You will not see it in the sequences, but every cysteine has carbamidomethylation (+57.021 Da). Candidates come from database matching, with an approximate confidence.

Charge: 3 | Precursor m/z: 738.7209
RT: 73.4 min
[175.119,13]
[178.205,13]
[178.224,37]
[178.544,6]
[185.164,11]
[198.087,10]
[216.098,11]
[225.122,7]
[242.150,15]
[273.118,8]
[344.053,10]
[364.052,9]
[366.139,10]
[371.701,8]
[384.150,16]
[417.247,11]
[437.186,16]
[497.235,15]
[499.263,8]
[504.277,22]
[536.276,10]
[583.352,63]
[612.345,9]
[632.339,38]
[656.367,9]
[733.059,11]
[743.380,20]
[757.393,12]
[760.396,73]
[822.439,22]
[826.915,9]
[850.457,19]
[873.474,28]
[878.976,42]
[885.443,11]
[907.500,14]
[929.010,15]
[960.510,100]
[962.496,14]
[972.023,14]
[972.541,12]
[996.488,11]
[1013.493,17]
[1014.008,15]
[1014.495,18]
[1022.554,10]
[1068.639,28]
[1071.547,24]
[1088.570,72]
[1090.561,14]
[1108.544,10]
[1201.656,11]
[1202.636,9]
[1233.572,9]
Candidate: EGSQLK(+114.04)QQIQSIQQSIER
Posterior probability: 99%
PTMs: a diglycine remnant of ubiquitin on K6
Molecular formula: C91H156N30O34
Calculated monoisotopic mass: 2213.1400 Da
Intensity explained: 54%
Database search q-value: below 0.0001
Protein match: NHP2-like protein 1 (SNU13, P55769)
Protein positions: 108-125
Protein's organism: Homo sapiens
Stretches of unproven order: E1-L5, K6-Q7, I16-E17
Fragment annotation: 175.119: y1, 417.247: y3, 504.277: y4, 632.339: y5, 760.396: y6, 873.474: y7, 960.510: y8, 1088.570: y9, 1201.656: y10, 850.457: y13^2, 885.443: b7, 1013.493: b8, 1071.547: y9-17, 536.276: y9-17^2, 384.150: b4-18, 497.235: b5-18, 198.087: int SQ-18, 216.098: int SQ, 242.150: int QL, 273.118: int GSQ, 499.263: int K(+114.04)QQ, 612.345: int QLK(+114.04)Q, 1014.495: b8 13C

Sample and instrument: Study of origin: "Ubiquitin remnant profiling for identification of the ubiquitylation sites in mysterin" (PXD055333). Species: Homo sapiens. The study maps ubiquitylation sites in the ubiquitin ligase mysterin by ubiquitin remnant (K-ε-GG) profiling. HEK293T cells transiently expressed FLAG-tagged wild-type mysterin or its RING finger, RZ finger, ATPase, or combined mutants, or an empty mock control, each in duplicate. The protease used was trypsin. Instrument: Orbitrap Fusion Lumos, HCD.